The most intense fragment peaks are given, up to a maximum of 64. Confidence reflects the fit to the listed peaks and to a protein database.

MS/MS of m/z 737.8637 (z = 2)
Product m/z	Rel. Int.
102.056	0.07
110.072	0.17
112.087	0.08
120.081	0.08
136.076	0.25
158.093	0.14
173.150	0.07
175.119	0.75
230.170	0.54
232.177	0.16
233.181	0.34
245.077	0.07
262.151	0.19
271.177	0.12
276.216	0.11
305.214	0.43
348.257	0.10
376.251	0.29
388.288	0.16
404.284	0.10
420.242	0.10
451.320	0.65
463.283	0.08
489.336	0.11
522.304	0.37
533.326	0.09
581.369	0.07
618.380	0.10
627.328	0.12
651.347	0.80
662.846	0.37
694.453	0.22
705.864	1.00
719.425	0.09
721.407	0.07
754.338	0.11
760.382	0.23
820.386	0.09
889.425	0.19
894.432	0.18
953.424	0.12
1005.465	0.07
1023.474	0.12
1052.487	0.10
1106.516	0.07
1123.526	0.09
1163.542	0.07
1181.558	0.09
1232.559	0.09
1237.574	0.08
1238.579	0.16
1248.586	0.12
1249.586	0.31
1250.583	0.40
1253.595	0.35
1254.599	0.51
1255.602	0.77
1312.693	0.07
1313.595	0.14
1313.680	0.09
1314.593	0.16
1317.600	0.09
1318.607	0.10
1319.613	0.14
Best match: [TMTpro]-M[Oxidation]EQDEYALR
Chance of being right: 0.99
Other contenders: n/a
Modified residues: a TMTpro tag on the N-terminus and oxidation on M1
Formula: C56[13C]7H100N14[15N]2O22S
Explained intensity: 38%
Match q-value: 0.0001
Protein match: Trifunctional enzyme subunit beta, mitochondrial (Hadhb, Q99JY0)
Stretches of unproven order: Q3-D4, Y6-L8
Fragment assignments:
* 102.06 = immonium E
* 112.09 = immonium R-NH3
* 136.08 = immonium Y
* 158.09 = y1-NH3
* 175.12 = y1
* 271.18 = y2-NH3
* 305.21 = cleaved tag
* 522.30 = y4
* 651.35 = y5
* 705.86 = precursor-CH4SO++
* 760.38 = b4-CH4SO
* 889.43 = b5-CH4SO
* 894.43 = y7
* 953.42 = b5
* 1005.47 = y8-H2O
* 1023.47 = y8
* 1052.49 = b6-CH4SO
* 1123.53 = b7-CH4SO

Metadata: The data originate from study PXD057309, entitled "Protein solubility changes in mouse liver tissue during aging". organism=Mus musculus. Experimental condition: run type: fraction series; material: liver; fraction: 15. The protein sample was treated with trypsin for digestion. The measurements used Orbitrap Exploris 480 as the mass spectrometer and HCD for fragmentation.